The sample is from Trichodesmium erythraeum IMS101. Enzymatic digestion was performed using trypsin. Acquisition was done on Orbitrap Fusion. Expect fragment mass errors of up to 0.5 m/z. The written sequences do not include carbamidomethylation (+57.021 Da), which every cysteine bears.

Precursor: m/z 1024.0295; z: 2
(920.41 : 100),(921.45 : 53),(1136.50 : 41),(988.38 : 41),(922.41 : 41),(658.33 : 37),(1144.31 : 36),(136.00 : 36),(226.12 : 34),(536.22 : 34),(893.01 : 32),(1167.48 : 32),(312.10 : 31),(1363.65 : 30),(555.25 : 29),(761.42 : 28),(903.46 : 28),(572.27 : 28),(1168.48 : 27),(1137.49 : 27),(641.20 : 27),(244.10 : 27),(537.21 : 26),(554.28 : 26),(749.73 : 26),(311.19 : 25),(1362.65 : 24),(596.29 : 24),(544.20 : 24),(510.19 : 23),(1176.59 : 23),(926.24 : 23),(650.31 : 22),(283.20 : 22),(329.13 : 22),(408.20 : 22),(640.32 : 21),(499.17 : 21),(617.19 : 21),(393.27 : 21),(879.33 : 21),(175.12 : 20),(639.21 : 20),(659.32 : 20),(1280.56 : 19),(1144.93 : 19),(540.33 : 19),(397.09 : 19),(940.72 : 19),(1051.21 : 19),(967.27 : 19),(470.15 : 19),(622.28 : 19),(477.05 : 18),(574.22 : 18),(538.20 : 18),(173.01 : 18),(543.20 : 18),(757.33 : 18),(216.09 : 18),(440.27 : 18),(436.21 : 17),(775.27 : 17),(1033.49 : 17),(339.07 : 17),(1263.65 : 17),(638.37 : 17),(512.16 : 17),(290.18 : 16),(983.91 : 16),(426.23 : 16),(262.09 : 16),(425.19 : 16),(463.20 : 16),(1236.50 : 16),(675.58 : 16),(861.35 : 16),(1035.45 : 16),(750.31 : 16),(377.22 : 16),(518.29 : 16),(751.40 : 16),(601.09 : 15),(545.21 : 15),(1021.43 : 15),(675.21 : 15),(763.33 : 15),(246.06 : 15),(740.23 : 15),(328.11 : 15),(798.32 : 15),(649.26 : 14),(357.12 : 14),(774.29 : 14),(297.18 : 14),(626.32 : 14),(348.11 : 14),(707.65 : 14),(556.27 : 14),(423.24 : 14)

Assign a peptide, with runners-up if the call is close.
ENINTILISEPGQNFMVK 99%

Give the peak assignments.
mz,ion
216.09,a2
226.12,b2-H2O
244.10,b2
246.06,y2
329.13,a3
339.07,b3-H2O
357.12,b3
377.22,y3
544.20,a5
554.28,b5-H2O
555.25,b5-NH3
556.27,b5-NH3+i
572.27,b5
638.37,y5
798.32,b7
903.46,y8-NH3
920.41,y8
921.45,y8+i
1136.50,y10
1137.49,y10+i
1263.65,b12-H2O
1362.65,y12

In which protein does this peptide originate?
Inosine/uridine-preferring nucleoside hydrolase (Tery_3465, Q10YW8), residues 96 to 113.